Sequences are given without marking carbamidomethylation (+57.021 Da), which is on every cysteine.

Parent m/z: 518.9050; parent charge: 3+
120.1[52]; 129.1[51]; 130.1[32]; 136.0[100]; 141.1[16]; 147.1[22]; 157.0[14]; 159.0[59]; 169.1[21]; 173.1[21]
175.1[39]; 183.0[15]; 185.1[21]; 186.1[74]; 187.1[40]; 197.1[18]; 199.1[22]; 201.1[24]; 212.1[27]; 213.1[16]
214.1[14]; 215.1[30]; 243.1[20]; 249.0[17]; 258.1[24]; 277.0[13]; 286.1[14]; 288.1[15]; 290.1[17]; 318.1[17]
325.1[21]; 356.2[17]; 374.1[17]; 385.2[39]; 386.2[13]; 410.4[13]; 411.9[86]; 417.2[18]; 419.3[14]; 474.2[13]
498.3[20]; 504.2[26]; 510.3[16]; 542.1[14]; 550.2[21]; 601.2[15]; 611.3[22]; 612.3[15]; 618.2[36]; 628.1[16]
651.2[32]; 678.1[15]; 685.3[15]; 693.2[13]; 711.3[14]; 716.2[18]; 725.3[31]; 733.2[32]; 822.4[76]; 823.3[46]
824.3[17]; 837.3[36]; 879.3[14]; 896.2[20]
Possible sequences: {"ELMWVYDNSQNR": 0.99}
PTMs: none; Molecular formula: C67H99N19O22S; Theoretical neutral mass: 1553.6933 Da; Precursor error: -0.1 ppm; Explained intensity: 40%; Cleavages seen: 9 of 11; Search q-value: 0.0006; Protein match: DNA topoisomerase 2 (Top2, P15348); Residues: 39-50; Residues whose order the peaks leave open: E1-L2, Q10-N11
Peak annotations:
175.1  y(1)
417.2  y(3)
504.2  y(4)
618.2  y(5)
733.2  y(6)
896.2  y(7)
498.3  y(8) 2+
243.1  b(2)
374.1  b(3)
822.4  b(6)
411.9  b(6) 2+
157.0  y(1)-H2O
601.2  y(5)-NH3
716.2  y(6)-NH3
215.1  a(2)
136.0  Y immonium
159.0  W immonium
823.3  b(6) iso1

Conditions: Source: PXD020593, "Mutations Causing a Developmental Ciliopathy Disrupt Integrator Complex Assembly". Organisms in this study: Drosophila melanogaster and Homo sapiens. The sample: strain: S2. Peptides were generated by digestion with trypsin. Mass spectrometer: Orbitrap Fusion. Fragment tolerance: 0.5 m/z.